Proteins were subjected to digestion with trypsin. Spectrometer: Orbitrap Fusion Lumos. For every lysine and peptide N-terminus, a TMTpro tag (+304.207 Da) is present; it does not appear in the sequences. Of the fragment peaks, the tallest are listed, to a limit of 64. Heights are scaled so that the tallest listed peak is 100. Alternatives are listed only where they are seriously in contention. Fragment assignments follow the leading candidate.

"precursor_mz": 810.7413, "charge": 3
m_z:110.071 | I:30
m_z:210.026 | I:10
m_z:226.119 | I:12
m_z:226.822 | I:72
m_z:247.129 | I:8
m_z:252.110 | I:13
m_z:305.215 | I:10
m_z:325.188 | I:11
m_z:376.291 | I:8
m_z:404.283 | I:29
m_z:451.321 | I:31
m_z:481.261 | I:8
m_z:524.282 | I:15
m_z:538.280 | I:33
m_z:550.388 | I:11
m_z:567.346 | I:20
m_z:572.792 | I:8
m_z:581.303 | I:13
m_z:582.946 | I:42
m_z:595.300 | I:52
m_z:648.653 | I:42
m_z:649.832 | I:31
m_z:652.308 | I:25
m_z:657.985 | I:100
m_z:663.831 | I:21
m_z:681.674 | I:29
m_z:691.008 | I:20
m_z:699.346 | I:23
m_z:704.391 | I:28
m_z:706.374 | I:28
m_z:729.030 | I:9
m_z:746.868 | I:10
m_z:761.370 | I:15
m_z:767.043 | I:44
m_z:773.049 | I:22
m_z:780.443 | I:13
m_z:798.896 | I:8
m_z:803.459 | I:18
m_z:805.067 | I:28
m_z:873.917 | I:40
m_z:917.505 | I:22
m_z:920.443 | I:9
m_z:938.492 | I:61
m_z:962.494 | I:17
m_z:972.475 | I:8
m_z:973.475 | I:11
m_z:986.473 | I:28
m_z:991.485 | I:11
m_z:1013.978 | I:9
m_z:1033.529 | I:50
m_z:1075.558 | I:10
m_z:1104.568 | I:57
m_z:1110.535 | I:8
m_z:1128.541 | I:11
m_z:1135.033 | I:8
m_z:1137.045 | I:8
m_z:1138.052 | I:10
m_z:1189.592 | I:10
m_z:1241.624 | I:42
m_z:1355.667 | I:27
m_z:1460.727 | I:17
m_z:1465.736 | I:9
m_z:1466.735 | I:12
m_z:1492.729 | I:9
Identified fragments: 481.261: y(4), 706.374: y(6) +PQ, 962.494: y(8) +QQ, 1033.529: y(9) +A, 1104.568: y(10) +A, 1241.624: y(11) +H, 1355.667: y(12) +N, 1492.729: y(13) +H, 746.868: y(13)^2+, 1013.978: y(18)^2+, 404.283: b(1) +V, 567.346: b(2) +Y, 938.492: b(6), 1075.558: b(7) +H, 538.280: b(7)^2+, 1189.592: b(8) +N, 595.300: b(8)^2+, 663.831: b(9)^2+ +H, 699.346: b(10)^2+ +A, 798.896: b(12)^2+ +AQ, 376.291: a(1), 805.067: p-NH3^3+, 226.119: int(QP), 252.110: int(HN), 325.188: int(PQV), 110.071: immonium H, 305.215: whole tag
What it could be:
* VYAGNEHNHAAQQPQVLDI and a sodium ion in place of a proton (+21.982 Da), position not fixed by the fragments, probability 90%
Precursor neutral mass: 2429.202 Da